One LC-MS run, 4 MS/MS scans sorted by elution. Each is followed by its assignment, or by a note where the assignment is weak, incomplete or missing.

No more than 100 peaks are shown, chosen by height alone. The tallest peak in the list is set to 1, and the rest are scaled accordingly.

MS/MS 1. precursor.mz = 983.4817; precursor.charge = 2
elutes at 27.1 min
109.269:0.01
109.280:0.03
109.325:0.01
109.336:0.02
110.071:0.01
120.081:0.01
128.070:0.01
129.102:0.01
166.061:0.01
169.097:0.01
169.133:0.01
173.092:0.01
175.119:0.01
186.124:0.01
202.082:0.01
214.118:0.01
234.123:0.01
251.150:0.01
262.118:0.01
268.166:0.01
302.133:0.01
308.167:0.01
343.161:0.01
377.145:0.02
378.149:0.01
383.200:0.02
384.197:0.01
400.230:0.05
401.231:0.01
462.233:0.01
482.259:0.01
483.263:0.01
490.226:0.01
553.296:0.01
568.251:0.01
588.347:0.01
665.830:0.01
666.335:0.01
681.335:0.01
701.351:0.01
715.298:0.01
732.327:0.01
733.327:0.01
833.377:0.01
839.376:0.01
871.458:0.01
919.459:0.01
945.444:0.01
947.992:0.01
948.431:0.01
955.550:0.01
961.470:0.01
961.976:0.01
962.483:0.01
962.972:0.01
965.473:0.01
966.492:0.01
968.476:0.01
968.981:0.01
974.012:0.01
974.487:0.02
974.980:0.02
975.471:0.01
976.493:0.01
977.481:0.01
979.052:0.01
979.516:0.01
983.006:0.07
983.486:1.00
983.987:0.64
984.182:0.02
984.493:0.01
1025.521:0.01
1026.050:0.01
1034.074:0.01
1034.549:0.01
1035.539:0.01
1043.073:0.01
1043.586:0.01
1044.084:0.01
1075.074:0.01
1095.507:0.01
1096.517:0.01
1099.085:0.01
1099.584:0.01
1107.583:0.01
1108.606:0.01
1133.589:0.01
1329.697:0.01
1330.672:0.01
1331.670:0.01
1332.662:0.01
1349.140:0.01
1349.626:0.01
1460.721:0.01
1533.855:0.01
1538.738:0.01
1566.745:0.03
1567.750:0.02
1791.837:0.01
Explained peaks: [(175.12, "y1"), (202.08, "b2"), (302.13, "int. ATE"), (383.20, "y4-NH3"), (400.23, "y4"), (401.23, "y4 iso1"), (568.25, "b10-NH3++"), (701.35, "y7"), (833.38, "b7"), (871.46, "y9"), (974.49, "p-H2O++"), (974.98, "p-H2O++ iso1"), (983.49, "p++"), (983.99, "p++ iso1"), (984.49, "p++ iso2"), (1095.51, "b9"), (1096.52, "b9 iso1"), (1133.59, "y11"), (1329.70, "y13-NH3"), (1460.72, "y14-NH3"), (1538.74, "a14"), (1566.75, "b14"), (1567.75, "b14 iso1"), (1791.84, "b17")]
Potential peptides:
1. SNLC[+71.0371]MGRVYGLATEPGAR [tentative, 40%]
2. other [tentative, 60%]

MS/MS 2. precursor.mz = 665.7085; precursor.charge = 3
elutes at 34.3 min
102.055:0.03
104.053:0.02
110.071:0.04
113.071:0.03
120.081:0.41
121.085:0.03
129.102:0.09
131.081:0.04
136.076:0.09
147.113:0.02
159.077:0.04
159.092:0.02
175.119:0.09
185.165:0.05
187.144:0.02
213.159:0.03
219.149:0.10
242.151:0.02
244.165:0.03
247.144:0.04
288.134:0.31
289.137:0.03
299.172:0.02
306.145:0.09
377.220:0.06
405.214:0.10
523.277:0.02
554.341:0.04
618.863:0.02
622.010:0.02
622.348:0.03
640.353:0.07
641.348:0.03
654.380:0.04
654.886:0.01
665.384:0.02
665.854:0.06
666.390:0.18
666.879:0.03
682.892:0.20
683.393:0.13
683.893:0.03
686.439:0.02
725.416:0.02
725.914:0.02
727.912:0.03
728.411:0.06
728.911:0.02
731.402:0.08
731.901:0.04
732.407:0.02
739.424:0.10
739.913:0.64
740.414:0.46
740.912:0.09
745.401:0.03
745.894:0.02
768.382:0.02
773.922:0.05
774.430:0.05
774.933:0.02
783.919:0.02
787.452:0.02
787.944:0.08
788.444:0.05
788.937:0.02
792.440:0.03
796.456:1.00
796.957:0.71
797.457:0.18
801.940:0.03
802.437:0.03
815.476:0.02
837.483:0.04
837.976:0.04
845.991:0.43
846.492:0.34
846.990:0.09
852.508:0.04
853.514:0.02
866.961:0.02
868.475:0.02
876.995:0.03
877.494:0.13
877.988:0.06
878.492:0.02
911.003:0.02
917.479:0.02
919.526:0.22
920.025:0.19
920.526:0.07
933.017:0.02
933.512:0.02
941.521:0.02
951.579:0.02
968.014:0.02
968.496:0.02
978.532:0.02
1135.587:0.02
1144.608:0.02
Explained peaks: [(102.06, "immonium E"), (159.09, "immonium W"), (175.12, "y1"), (242.15, "b2"), (299.17, "b3"), (523.28, "b5-H2O"), (727.91, "y11++"), (783.92, "y12-NH3++"), (792.44, "y12++"), (837.48, "b14-H2O++"), (868.48, "y14-H2O++"), (877.49, "y14++"), (911.00, "b15++"), (919.53, "b8-H2O"), (920.53, "b8-H2O iso1"), (933.02, "y15-NH3++"), (933.51, "y15-NH3++ iso1"), (941.52, "y15++")]
Potential peptides:
1. IQGIQ[+0.9840]PLWKEVLREER [tentative, 50%]
2. other [tentative, 50%]

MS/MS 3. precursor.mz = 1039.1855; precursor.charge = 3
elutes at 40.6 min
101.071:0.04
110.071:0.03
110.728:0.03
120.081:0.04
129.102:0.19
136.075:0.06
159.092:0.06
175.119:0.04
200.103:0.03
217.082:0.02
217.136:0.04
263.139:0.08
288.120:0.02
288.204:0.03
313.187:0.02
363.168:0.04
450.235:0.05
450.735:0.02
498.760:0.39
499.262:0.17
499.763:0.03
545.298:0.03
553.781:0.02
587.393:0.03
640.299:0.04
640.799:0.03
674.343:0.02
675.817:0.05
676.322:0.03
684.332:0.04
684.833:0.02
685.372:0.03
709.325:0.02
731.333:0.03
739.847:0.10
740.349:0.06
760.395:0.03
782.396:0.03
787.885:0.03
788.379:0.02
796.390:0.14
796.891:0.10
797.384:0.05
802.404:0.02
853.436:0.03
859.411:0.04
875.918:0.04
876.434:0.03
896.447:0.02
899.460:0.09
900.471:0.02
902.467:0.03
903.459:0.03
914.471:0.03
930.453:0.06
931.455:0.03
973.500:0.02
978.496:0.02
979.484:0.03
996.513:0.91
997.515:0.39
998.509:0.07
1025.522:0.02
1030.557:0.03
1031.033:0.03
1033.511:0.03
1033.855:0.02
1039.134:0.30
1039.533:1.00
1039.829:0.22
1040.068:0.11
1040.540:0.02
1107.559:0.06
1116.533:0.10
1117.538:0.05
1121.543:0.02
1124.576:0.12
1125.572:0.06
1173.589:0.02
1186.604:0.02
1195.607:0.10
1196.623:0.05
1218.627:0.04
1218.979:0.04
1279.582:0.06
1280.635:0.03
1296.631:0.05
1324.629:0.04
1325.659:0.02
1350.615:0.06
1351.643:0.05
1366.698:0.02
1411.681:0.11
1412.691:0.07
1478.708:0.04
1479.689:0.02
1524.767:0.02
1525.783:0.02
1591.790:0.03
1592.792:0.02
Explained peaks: [(101.07, "immonium Q"), (136.08, "immonium Y"), (159.09, "immonium W"), (175.12, "y1"), (200.10, "int. AQ"), (217.08, "int. SE"), (288.12, "int. SEA"), (288.20, "y2"), (313.19, "int. AQL"), (363.17, "int. YAQ"), (450.24, "y7++"), (450.74, "y7++ iso1"), (498.76, "y8++"), (499.26, "y8++ iso1"), (499.76, "y8++ iso2"), (545.30, "y4"), (553.78, "y9-H2O++"), (640.30, "b11++"), (640.80, "b11++ iso1"), (674.34, "y5"), (675.82, "b12++"), (676.32, "b12++ iso1"), (685.37, "b7"), (731.33, "b13-NH3++"), (739.85, "b13++"), (740.35, "b13++ iso1"), (787.89, "b14-NH3++"), (788.38, "b14-NH3++ iso1"), (796.39, "b14++"), (796.89, "b14++ iso1"), (802.40, "y6"), (859.41, "b8"), (896.45, "b16++"), (899.46, "y7"), (900.47, "y7 iso1"), (930.45, "b9"), (931.46, "b9 iso1"), (978.50, "y8-H2O"), (979.48, "y8-NH3"), (996.51, "y8"), (997.52, "y8 iso1"), (1033.51, "p-NH3+++"), (1107.56, "y9-NH3"), (1116.53, "b10"), (1117.54, "b10 iso1"), (1124.58, "y9"), (1125.57, "y9 iso1"), (1195.61, "y10"), (1279.58, "b11"), (1350.62, "b12"), (1411.68, "y12"), (1412.69, "y12 iso1"), (1524.77, "y13"), (1525.78, "y13 iso1"), (1591.79, "b14"), (1592.79, "b14 iso1")]
Potential peptides:
1. KLGSNNAC[+71.0371]AWYAQLISEAQPPQEQELR [leaning, 70%]
2. other [doubtful, 30%]

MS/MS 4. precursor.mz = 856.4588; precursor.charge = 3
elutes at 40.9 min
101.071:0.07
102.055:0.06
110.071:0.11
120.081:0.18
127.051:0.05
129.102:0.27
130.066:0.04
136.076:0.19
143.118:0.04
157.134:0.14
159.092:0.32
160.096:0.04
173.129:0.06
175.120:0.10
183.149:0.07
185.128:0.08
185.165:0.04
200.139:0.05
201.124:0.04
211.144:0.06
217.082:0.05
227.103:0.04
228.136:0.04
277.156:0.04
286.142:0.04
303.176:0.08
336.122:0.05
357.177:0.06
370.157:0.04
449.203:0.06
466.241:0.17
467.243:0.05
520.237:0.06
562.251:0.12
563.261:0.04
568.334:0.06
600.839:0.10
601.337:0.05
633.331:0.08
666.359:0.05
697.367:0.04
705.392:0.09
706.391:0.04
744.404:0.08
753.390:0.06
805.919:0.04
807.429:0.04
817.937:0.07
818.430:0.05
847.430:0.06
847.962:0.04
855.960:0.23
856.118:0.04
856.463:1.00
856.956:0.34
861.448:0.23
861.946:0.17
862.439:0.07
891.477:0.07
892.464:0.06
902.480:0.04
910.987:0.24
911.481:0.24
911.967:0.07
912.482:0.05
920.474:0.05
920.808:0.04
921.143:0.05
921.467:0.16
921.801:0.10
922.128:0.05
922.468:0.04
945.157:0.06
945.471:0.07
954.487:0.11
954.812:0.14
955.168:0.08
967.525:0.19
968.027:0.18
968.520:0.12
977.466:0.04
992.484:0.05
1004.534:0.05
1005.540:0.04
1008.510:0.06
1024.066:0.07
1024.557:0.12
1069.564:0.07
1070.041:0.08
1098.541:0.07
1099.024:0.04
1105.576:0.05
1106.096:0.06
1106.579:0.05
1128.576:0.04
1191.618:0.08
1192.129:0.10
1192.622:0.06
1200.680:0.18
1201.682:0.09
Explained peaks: [(101.07, "immonium Q"), (102.06, "immonium E"), (110.07, "immonium H"), (120.08, "immonium F"), (136.08, "immonium Y"), (157.13, "a2"), (159.09, "immonium W"), (160.10, "immonium W iso1"), (175.12, "y1"), (185.13, "b2"), (217.08, "int. SE"), (227.10, "int. EP"), (277.16, "int. YL"), (286.14, "int. LGD"), (303.18, "y2"), (336.12, "int. GDY"), (357.18, "b4"), (449.20, "int. LGDY"), (520.24, "b5"), (568.33, "y4"), (600.84, "y9++"), (601.34, "y9++ iso1"), (633.33, "b6"), (705.39, "y5"), (706.39, "y5 iso1"), (744.40, "y12++"), (817.94, "y13++"), (861.45, "y14++"), (861.95, "y14++ iso1"), (891.48, "y6"), (902.48, "y15-NH3++"), (910.99, "y15++"), (911.48, "y15++ iso1"), (967.53, "y16++"), (968.03, "y16++ iso1"), (968.52, "y16++ iso2"), (1004.53, "y7"), (1005.54, "y7 iso1"), (1024.07, "y17++"), (1105.58, "y18++"), (1191.62, "y20++"), (1192.13, "y20++ iso1"), (1192.62, "y20++ iso2"), (1200.68, "y9"), (1201.68, "y9 iso1")]
Potential peptides:
1. ALGDYLIVSFASEPVLWHHKQR via the M+1 peak [confident, 99%]

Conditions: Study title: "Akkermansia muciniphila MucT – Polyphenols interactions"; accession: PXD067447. The origin of the sample is Akkermansia muciniphila ATCC BAA-835. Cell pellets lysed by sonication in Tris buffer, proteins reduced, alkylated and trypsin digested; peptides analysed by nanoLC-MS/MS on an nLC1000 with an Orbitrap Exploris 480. Sample conditions: strain: MucT (ATCC BAA-835); material: cells; medium: basal medium; treatment: vehicle control; time: 21 h. Digestion was done with trypsin. Instrument: Orbitrap Exploris 480, HCD.